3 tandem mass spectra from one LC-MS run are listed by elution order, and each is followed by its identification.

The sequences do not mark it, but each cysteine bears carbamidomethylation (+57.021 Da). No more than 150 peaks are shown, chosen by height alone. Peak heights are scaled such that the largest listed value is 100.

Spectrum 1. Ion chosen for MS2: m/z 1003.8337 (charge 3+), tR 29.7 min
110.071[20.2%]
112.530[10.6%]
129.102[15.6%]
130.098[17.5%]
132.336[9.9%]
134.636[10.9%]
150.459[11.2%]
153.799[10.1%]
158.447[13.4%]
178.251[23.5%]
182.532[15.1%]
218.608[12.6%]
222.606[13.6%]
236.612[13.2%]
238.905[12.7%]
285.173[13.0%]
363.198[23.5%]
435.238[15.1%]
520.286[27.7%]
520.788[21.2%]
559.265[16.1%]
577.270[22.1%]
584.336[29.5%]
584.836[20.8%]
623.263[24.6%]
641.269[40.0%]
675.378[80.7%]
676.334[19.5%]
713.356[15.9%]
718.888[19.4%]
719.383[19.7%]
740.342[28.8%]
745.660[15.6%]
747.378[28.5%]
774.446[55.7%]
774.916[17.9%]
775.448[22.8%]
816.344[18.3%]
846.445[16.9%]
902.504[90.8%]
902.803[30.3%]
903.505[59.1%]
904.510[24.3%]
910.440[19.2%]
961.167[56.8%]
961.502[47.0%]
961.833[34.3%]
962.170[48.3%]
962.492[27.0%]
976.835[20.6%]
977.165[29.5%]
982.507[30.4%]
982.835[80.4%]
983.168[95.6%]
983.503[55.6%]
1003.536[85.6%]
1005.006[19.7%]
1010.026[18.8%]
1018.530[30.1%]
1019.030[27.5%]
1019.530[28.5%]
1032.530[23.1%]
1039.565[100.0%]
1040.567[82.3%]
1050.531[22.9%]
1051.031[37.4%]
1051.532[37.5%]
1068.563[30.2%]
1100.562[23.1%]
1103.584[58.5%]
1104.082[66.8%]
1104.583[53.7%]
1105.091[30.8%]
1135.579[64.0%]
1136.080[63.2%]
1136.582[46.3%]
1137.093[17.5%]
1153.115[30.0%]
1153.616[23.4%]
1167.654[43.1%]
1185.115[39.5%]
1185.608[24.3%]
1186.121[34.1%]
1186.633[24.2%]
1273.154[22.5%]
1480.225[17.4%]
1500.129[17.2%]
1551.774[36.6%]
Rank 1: ASM[Oxidation]PTHVAVGGALSVDM[Oxidation]ADKHQVGAALSTR [0.90]
Modified residues: oxidation on M3 and oxidation on M17; Bonds covered: 9 of 29; Measured neutral mass: 3008.479 Da
Matched peaks: [(110.07, "imm(H)"), (363.20, "y(3)"), (435.24, "int(PTHV)"), (520.29, "y(10)^2"), (520.79, "y(10)^2 M+1"), (577.27, "b(6)-64"), (584.34, "y(11)^2"), (584.84, "y(11)^2 M+1"), (623.26, "b(6)-18"), (641.27, "b(6)"), (675.38, "y(7)"), (740.34, "b(7)"), (747.38, "b(8)-64"), (774.45, "y(8)"), (775.45, "y(8) M+1"), (846.45, "b(9)-64"), (902.50, "y(9)"), (903.51, "y(9) M+1"), (904.51, "y(9) M+2"), (910.44, "b(9)"), (982.51, "parent-64^3"), (982.84, "parent-64^3 M+1"), (983.17, "parent-64^3 M+2"), (983.50, "parent-64^3 M+3"), (1018.53, "y(21)-64^2"), (1019.03, "y(21)-64^2 M+1"), (1019.53, "y(21)-64^2 M+2"), (1039.57, "y(10)"), (1040.57, "y(10) M+1"), (1050.53, "y(21)^2"), (1051.03, "y(21)^2 M+1"), (1051.53, "y(21)^2 M+2"), (1103.58, "y(23)-64^2"), (1104.08, "y(23)-64^2 M+1"), (1104.58, "y(23)-64^2 M+2"), (1105.09, "y(23)-64^2 M+3"), (1135.58, "y(23)^2"), (1136.08, "y(23)^2 M+1"), (1136.58, "y(23)^2 M+2"), (1137.09, "y(23)^2 M+3"), (1153.12, "y(24)-64^2"), (1153.62, "y(24)-64^2 M+1"), (1167.65, "y(11)"), (1185.12, "y(24)^2"), (1185.61, "y(24)^2 M+1")]

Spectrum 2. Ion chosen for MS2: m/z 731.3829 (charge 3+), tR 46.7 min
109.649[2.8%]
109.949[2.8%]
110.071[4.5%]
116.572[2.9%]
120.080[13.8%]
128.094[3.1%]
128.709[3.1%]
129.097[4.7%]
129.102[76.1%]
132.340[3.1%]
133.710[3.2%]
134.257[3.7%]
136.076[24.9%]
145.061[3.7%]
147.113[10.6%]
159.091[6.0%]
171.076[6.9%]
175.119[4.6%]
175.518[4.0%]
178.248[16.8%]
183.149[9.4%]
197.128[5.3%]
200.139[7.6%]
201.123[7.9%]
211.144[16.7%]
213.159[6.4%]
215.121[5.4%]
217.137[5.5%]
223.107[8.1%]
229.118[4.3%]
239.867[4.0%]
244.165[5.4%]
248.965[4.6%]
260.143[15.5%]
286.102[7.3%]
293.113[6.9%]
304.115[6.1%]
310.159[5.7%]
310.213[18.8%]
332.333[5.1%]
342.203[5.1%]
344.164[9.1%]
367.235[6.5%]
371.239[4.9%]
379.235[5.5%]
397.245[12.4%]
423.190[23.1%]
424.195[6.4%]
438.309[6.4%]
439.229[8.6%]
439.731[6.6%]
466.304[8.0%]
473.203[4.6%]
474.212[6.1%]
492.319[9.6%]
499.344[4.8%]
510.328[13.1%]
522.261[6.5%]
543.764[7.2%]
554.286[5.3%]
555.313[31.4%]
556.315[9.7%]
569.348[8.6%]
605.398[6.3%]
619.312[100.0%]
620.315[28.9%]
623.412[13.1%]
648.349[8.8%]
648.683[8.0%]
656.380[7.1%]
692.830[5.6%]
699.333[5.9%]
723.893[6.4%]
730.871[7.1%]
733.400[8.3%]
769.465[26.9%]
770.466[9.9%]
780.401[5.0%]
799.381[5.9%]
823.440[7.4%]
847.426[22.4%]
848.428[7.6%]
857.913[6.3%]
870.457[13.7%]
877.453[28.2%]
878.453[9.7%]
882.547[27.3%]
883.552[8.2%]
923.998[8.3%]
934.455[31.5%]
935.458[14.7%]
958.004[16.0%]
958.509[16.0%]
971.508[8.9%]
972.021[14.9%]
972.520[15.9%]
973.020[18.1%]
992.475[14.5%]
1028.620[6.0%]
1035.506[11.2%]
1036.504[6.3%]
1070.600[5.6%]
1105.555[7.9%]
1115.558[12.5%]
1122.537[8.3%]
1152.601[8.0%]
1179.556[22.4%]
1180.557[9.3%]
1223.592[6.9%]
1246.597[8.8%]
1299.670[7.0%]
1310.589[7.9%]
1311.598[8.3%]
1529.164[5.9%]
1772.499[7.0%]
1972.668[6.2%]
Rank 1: MKPLVSIIMGSTSDLPVM[Oxidation]EK [0.99]
Modified residues: oxidation on M18; Bonds covered: 14 of 19; Source protein: N5-carboxyaminoimidazole ribonucleotide mutase (purE, A0A2M8TVV9); Measured neutral mass: 2191.127 Da
Matched peaks: [(129.10, "y(1)-18"), (147.11, "y(1)"), (260.14, "b(2)"), (286.10, "int(TSD-18)"), (304.12, "int(TSD)"), (310.16, "y(5)^2"), (310.21, "int(PLV)"), (344.16, "int(PVM[Oxidation])"), (397.25, "int(PLVS)"), (423.19, "y(3)"), (424.20, "y(3) M+1"), (438.31, "int(KPLV)"), (473.20, "int(PVM[Oxidation]E)"), (510.33, "int(PLVSI)"), (522.26, "y(4)"), (555.31, "y(5)-64"), (556.32, "y(5)-64 M+1"), (569.35, "b(5)"), (619.31, "y(5)"), (620.32, "y(5) M+1"), (623.41, "int(PLVSII)"), (656.38, "b(6)"), (769.47, "b(7)"), (770.47, "b(7) M+1"), (847.43, "y(7)"), (848.43, "y(7) M+1"), (870.46, "y(8)-64"), (882.55, "b(8)"), (883.55, "b(8) M+1"), (934.46, "y(8)"), (935.46, "y(8) M+1"), (958.00, "y(18)-18^2"), (958.51, "y(18)-18^2 M+1"), (971.51, "y(9)-64"), (1035.51, "y(9)"), (1036.50, "y(9) M+1"), (1115.56, "y(11)-64"), (1122.54, "y(10)"), (1179.56, "y(11)"), (1180.56, "y(11) M+1"), (1246.60, "y(12)-64"), (1310.59, "y(12)"), (1311.60, "y(12) M+1")]

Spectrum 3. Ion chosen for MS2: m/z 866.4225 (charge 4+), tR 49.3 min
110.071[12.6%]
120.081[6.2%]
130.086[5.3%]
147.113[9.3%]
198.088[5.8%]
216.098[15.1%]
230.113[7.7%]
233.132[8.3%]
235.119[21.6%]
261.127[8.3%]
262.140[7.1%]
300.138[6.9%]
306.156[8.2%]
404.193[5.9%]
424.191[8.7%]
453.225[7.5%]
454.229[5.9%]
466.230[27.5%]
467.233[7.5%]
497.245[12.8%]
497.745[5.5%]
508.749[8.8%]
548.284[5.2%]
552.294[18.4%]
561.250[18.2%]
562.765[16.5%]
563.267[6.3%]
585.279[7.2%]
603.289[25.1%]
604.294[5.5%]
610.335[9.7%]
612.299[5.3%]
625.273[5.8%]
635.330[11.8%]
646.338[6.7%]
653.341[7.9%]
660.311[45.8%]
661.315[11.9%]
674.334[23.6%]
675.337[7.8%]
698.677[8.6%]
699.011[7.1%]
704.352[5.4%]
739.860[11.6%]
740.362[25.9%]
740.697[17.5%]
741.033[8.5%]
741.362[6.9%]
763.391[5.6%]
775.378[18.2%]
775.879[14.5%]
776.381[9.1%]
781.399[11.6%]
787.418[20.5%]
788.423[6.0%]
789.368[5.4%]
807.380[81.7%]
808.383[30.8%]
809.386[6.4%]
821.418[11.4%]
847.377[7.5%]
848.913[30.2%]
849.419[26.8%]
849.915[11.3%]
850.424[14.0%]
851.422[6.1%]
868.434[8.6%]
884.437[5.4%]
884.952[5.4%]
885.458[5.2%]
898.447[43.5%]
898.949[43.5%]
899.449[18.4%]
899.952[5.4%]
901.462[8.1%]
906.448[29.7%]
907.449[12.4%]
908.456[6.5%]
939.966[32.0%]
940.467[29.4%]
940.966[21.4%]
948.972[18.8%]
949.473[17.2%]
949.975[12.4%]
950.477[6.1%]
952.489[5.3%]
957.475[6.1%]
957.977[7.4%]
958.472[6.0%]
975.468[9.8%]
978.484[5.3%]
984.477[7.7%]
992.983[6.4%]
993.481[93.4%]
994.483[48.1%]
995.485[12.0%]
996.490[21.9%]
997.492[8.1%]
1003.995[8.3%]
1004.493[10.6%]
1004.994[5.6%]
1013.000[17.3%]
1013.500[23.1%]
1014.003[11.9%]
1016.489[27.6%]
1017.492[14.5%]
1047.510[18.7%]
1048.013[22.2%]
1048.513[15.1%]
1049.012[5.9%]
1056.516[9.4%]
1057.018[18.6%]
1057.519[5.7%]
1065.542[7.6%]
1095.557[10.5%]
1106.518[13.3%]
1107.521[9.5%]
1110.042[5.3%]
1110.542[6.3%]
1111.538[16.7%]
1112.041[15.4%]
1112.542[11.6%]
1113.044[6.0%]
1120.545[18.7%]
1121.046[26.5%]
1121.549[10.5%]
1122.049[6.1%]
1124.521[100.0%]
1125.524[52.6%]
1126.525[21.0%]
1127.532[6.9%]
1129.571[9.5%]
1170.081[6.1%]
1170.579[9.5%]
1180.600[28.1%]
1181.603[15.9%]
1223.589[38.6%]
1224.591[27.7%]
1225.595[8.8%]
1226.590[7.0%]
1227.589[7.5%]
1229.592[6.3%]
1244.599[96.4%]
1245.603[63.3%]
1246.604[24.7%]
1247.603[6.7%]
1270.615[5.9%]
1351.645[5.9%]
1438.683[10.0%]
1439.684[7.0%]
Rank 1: M[Oxidation]LYHLINDIDPHAFVTQSQVMSVFGHGFDK [0.99]
Modified residues: oxidation on M1; Bonds covered: 26 of 29; Measured neutral mass: 3461.661 Da
Matched peaks: [(110.07, "imm(H)"), (120.08, "imm(F)"), (130.09, "y(1)-17"), (147.11, "y(1)"), (198.09, "int(QS-18)"), (216.10, "int(QS)"), (230.11, "int(TQ)"), (233.13, "a(2)"), (235.12, "int(PH)"), (261.13, "b(2)"), (262.14, "y(2)"), (306.16, "int(PHA)"), (404.19, "y(7)^2"), (424.19, "b(3)"), (453.23, "int(PHAF)"), (466.23, "y(4)"), (467.23, "y(4) M+1"), (497.25, "y(9)^2"), (497.75, "y(9)^2 M+1"), (508.75, "b(8)^2"), (552.29, "int(PHAFV)"), (561.25, "b(4)"), (562.77, "y(10)^2"), (563.27, "y(10)^2 M+1"), (585.28, "y(5)-18"), (603.29, "y(5)"), (604.29, "y(5) M+1"), (610.34, "b(5)-64"), (612.30, "y(11)^2"), (646.34, "a(5)"), (653.34, "int(PHAFVT)"), (660.31, "y(6)"), (661.32, "y(6) M+1"), (674.33, "b(5)"), (675.34, "b(5) M+1"), (739.86, "b(12)^2"), (740.36, "y(20)^3"), (740.70, "y(20)^3 M+1"), (741.03, "y(20)^3 M+2"), (741.36, "y(20)^3 M+3"), (775.38, "b(13)^2"), (775.88, "b(13)^2 M+1"), (776.38, "b(13)^2 M+2"), (787.42, "b(6)"), (788.42, "b(6) M+1"), (789.37, "y(7)-18"), (807.38, "y(7)"), (808.38, "y(7) M+1"), (809.39, "y(7) M+2"), (848.91, "b(14)^2"), (849.42, "b(14)^2 M+1"), (849.92, "b(14)^2 M+2"), (850.42, "parent-64^4"), (884.44, "b(7)-17"), (898.45, "b(15)^2"), (898.95, "b(15)^2 M+1"), (899.45, "b(15)^2 M+2"), (899.95, "b(15)^2 M+3"), (901.46, "b(7)"), (906.45, "y(8)"), (907.45, "y(8) M+1"), (908.46, "y(8) M+2"), (939.97, "b(16)-18^2"), (940.47, "b(16)-18^2 M+1"), (940.97, "b(16)-18^2 M+2"), (948.97, "b(16)^2"), (949.47, "b(16)^2 M+1"), (949.98, "b(16)^2 M+2"), (950.48, "b(16)^2 M+3"), (952.49, "b(8)-64"), (957.48, "y(17)^2"), (957.98, "y(17)^2 M+1"), (958.47, "y(17)^2 M+2"), (975.47, "y(9)-18"), (984.48, "y(18)-17^2"), (992.98, "y(18)^2"), (993.48, "y(9)"), (994.48, "y(9) M+1"), (995.49, "y(9) M+2"), (1004.00, "b(17)-18^2"), (1004.49, "b(17)-18^2 M+1"), (1004.99, "b(17)-18^2 M+2"), (1013.00, "b(17)^2"), (1013.50, "b(17)^2 M+1"), (1014.00, "b(17)^2 M+2"), (1016.49, "b(8)"), (1017.49, "b(8) M+1"), (1047.51, "b(18)-18^2"), (1048.01, "b(18)-18^2 M+1"), (1048.51, "b(18)-18^2 M+2"), (1049.01, "b(18)-18^2 M+3"), (1056.52, "b(18)^2"), (1057.02, "b(18)^2 M+1"), (1057.52, "b(18)^2 M+2"), (1106.52, "y(10)-18"), (1107.52, "y(10)-18 M+1"), (1110.04, "y(20)^2"), (1110.54, "y(20)^2 M+1"), (1111.54, "b(19)-18^2"), (1112.04, "b(19)-18^2 M+1"), (1112.54, "b(19)-18^2 M+2"), (1113.04, "b(19)-18^2 M+3"), (1120.55, "b(19)^2"), (1121.05, "b(19)^2 M+1"), (1121.55, "b(19)^2 M+2"), (1122.05, "b(19)^2 M+3"), (1124.52, "y(10)"), (1125.52, "y(10) M+1"), (1126.53, "y(10) M+2"), (1127.53, "y(10) M+3"), (1129.57, "b(9)"), (1170.08, "b(20)^2"), (1170.58, "b(20)^2 M+1"), (1180.60, "b(10)-64"), (1181.60, "b(10)-64 M+1"), (1223.59, "y(11)"), (1224.59, "y(11) M+1"), (1225.60, "y(11) M+2"), (1226.59, "y(11) M+3"), (1244.60, "b(10)"), (1245.60, "b(10) M+1"), (1246.60, "b(10) M+2"), (1247.60, "b(10) M+3"), (1351.65, "y(12)"), (1438.68, "y(13)"), (1439.68, "y(13) M+1")]

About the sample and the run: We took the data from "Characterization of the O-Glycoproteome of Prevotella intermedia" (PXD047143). Taxon: Prevotella intermedia ATCC 25611 = DSM 20706. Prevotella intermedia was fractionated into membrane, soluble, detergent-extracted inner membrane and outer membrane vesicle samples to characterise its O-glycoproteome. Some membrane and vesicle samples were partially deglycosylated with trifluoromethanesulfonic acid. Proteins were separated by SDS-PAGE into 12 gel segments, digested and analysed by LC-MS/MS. The sample: strain: ATCC 25611. The protease used was trypsin. Instrument of acquisition: Orbitrap Fusion Lumos.